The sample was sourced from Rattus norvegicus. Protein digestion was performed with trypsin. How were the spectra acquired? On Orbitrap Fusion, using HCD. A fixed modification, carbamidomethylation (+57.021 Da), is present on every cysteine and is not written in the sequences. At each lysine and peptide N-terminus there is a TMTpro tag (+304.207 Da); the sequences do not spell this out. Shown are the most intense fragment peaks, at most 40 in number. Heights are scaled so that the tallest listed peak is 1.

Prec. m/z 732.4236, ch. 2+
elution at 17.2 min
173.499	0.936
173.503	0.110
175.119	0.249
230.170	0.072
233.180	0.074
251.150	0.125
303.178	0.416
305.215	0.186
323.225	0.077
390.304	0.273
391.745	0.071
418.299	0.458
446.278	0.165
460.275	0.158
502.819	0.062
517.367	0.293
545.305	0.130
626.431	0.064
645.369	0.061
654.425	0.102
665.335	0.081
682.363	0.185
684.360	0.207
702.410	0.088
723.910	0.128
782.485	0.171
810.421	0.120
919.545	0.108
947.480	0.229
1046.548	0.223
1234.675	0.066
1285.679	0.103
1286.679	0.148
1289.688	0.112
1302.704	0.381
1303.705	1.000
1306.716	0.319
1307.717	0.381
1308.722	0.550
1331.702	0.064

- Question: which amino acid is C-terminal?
  Arginine (R)

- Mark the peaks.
  * 175.119 = y1 +R
* 303.178 = y2 +Q
* 545.305 = y4 +LE
* 682.363 = y5 +H
* 810.421 = y6 +Q
* 947.480 = y7 +H
* 1046.548 = y8 +V
* 418.299 = b1 +I
* 517.367 = b2 +V
* 654.425 = b3 +H
* 782.485 = b4 +Q
* 391.745 = b4^2
* 919.545 = b5 +H
* 460.275 = b5^2
* 645.369 = b8^2 +LEQ
* 665.335 = y5-17
* 390.304 = a1
* 626.431 = a3
* 723.910 = precursor-17^2
* 251.150 = int. HL
* 305.215 = intact tag

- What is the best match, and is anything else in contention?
  IVHQHLEQR (confidence 0.99)

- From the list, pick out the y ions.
  y1, y2, y4, y5, y6, y7 and y8.

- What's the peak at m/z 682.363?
  The identity of the m/z 682.363 peak is y5: the last 5 residues (HLEQR), charge 1+.